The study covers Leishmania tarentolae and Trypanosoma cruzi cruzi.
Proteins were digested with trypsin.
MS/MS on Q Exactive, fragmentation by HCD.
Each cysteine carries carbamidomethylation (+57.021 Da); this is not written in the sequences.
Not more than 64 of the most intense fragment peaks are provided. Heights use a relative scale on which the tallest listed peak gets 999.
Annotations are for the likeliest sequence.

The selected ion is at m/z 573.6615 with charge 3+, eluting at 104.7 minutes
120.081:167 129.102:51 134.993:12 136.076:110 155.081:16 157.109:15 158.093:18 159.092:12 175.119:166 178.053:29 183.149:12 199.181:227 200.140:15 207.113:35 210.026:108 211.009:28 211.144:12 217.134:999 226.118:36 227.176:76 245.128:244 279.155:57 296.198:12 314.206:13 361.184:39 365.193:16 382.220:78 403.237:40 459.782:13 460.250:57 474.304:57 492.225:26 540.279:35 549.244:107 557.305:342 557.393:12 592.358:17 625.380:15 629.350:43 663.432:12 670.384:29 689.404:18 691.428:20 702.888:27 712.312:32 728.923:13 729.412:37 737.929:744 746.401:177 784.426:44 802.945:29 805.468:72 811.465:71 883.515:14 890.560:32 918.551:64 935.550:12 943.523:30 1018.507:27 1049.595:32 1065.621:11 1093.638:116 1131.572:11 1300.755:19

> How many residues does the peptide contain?
15 amino acid residues.

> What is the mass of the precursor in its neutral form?
Subtract 1.00728 from the m/z and multiply the result by 3: 1717.963 Da.

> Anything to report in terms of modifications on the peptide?
No, there is none to report.

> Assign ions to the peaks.
175.119  y1
403.237  y3
460.250  y4
557.305  y5
279.155  y5 2+
670.384  y6
784.426  y7
883.515  y8
1093.638  y10
625.380  y11 2+
689.404  y12 2+
737.929  y13 2+
811.465  y14 2+
245.128  b2
935.550  b8
1049.595  b9
157.109  y1-H2O
158.093  y1-NH3
540.279  y5-NH3
728.923  y13-H2O 2+
729.412  y13-NH3 2+
802.945  y14-NH3 2+
217.134  a2
155.081  internal-PG
183.149  internal-PL-CO
211.144  internal-PL
226.118  internal-PQ
382.220  internal-PQR
592.358  internal-PQRPL
691.428  internal-PQRPLV
120.081  imm(F)

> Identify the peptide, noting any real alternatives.
PFPQRPLVNLPGVER
Reliability: 0.99

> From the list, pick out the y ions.
y1, y3, y4, y5, y6, y7, y8, y10, y11, y12, y13 and y14.

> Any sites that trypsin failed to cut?
No missed sites.